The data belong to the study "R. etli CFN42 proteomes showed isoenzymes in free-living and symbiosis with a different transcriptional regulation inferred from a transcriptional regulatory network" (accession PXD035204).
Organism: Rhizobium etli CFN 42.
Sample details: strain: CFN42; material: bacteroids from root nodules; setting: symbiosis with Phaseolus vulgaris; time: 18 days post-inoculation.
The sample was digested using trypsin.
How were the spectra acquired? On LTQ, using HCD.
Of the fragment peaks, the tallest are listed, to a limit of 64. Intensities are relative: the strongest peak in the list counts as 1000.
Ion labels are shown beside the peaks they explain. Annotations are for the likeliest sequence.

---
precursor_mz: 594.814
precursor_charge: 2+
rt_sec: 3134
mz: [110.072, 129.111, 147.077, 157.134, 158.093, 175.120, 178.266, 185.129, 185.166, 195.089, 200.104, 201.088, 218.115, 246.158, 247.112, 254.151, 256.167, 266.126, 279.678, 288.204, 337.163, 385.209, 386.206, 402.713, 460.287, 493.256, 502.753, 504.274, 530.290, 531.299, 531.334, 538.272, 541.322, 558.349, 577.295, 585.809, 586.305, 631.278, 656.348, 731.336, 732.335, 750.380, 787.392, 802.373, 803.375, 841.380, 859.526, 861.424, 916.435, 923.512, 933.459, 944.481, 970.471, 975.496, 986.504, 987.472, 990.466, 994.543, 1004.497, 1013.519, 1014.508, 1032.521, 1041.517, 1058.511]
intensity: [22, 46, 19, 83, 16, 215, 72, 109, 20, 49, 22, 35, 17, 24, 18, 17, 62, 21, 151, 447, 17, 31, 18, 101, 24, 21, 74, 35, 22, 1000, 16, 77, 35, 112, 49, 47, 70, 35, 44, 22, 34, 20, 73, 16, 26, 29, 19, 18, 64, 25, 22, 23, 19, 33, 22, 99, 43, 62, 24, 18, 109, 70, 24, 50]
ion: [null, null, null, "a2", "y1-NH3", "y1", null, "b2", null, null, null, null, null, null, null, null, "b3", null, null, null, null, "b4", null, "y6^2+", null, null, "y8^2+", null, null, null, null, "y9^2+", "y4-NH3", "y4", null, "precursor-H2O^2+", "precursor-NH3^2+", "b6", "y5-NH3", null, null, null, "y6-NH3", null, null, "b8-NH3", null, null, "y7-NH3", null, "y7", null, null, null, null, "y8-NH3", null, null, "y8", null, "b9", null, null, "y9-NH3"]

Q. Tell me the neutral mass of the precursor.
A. That works out to 1187.613 Da: (m/z − 1.00728) × 2.

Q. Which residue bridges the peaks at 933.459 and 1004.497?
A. Difference 71.038, in line with alanine (A) (residue mass 71.037).

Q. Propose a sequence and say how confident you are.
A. LAAEMDNLRR, probability 0.99

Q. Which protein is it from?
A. Protein GrpE (grpE, Q2KD99), residues 58 to 67.

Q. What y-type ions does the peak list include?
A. y1, y4, y6, y7, y8 and y9.

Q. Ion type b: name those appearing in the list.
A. b2, b3, b4, b6 and b9.